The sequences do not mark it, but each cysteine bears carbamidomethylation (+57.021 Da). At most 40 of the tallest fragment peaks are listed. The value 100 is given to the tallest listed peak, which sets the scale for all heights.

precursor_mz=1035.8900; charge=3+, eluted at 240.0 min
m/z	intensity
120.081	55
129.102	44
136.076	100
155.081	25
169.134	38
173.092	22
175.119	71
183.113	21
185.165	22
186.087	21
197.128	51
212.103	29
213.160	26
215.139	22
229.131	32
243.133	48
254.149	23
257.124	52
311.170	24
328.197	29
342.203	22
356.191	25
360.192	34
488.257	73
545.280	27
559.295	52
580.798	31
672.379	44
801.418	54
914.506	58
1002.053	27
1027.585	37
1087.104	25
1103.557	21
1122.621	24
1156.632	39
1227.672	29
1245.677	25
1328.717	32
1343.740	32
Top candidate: RVGAGAPVYM(ox)AAVLEYLTAEILELAGNAAR (90%)
Formula: C138H225N37O42S
Calculated monoisotopic mass: 3104.6329 Da
Precursor neutral mass: 3104.648 Da
Peak assignments:
m/z 136.076: immonium Y
m/z 488.257: y5+
m/z 175.119: y1+
m/z 914.506: y9+
m/z 120.081: b2-NH3++
m/z 801.418: y8+
m/z 559.295: y6+
m/z 257.124: internal-NAA
m/z 197.128: internal-PV
m/z 243.133: internal-LE
m/z 672.379: y7+
m/z 1156.632: y11+
m/z 169.134: internal-PV-CO
m/z 1027.585: y10+
m/z 360.192: internal-PVY
m/z 1328.717: y13+
m/z 229.131: y2-NH3+
m/z 580.798: b12++
m/z 1227.672: y12+
m/z 545.280: b11++
m/z 213.160: internal-VL
m/z 356.191: internal-LAGN
m/z 155.081: internal-TA-H2O
m/z 342.203: internal-VLE
m/z 173.092: internal-TA
m/z 185.165: internal-VL-CO
m/z 215.139: internal-LT
m/z 186.087: internal-NA

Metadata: The origin of the sample is Homo sapiens. Sample details: material: peripheral blood mononuclear cells; treatment: inflammatory stimulation; extract: nuclear proteins; method: Q Exactive LC-MS/MS. Fragmentation type: HCD.